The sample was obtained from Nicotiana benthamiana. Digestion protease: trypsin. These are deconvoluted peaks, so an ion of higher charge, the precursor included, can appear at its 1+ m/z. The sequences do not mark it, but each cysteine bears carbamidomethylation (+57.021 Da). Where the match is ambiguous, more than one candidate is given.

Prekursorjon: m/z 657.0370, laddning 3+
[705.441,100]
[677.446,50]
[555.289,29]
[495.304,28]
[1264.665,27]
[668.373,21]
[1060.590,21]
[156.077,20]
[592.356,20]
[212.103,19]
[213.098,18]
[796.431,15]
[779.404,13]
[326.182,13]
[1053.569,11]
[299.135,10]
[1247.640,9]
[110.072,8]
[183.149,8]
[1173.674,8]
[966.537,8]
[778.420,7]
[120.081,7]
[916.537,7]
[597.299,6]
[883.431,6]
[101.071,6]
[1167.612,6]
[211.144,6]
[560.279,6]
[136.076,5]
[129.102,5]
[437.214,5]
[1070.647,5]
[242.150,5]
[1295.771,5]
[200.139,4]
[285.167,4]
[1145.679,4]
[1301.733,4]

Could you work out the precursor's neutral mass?
It comes to 1968.089 Da, via (m/z − 1.00728) × 3.

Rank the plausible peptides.
AGRPIPIPNSGLQITQLGH
Posterior probability: 0.99

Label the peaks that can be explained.
- b(7), 705.441
- a(7), 677.446
- y(5), 555.289
- b(5), 495.304
- y(12), 1264.665
- y(6), 668.373
- b(11), 1060.590
- y(1), 156.077
- b(6), 592.356
- int PN, 212.103
- y(2), 213.098
- y(7), 796.431
- y(7)-17, 779.404
- y(3), 326.182
- y(10), 1053.569
- int PNS, 299.135
- y(12)-17, 1247.640
- H immonium, 110.072
- int PI-28, 183.149
- b(12), 1173.674
- y(9), 966.537
- y(7)-18, 778.420
- b(9), 916.537
- int PNSGLQ, 597.299
- a(2), 101.071
- y(11), 1167.612
- int PI, 211.144
- y(4)-17, 437.214
- int LQ, 242.150
- b(3), 285.167
- a(12), 1145.679
- b(13), 1301.733

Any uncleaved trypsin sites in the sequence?
No missed sites.

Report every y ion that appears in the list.
y1, y2, y3, y5, y6, y7, y9, y10, y11 and y12.

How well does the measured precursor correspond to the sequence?
Theoretical m/z 657.0374; mass error -0.7 ppm.